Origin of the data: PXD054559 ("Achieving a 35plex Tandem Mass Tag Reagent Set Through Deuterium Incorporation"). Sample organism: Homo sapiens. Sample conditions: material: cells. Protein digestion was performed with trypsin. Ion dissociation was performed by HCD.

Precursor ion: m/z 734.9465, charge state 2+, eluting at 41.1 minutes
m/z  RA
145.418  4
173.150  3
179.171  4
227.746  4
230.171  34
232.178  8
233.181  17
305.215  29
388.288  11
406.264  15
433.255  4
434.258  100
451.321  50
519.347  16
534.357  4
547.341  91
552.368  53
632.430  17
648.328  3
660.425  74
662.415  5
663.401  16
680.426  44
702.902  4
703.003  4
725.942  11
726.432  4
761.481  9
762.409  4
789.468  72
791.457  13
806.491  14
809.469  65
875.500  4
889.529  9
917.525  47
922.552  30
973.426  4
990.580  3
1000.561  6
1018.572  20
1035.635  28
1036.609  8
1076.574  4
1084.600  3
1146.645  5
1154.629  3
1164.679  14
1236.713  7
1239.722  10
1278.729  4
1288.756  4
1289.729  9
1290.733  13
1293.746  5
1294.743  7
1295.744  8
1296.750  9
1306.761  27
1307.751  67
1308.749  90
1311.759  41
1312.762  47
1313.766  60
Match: [+304.2071]-ELIEQTK[+304.2071]
Match probability: 99%
Molecular formula: C53[13C]14H115N11[15N]4O20
Precursor error: -0.6 ppm
Intensity explained: 59%
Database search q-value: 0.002
Neutral mass: 1467.878 Da
Residues whose order the peaks leave open: none
Assigned peaks: 434.258 -> b1; 547.341 -> b2; 660.425 -> b3; 789.468 -> b4; 809.469 -> y4; 552.368 -> y2; 451.321 -> y1; 917.525 -> b5; 680.426 -> y3; 922.552 -> y5; 305.215 -> whole tag; 1035.635 -> y6; 1018.572 -> b6; 632.430 -> a3; 519.347 -> a2; 663.401 -> y3-NH3; 406.264 -> a1; 791.457 -> y4-H2O; 725.942 -> precursor-H2O++; 889.529 -> a5; 1000.561 -> b6-H2O; 662.415 -> y3-H2O; 534.357 -> y2-H2O; 726.432 -> precursor-NH3++; 990.580 -> a6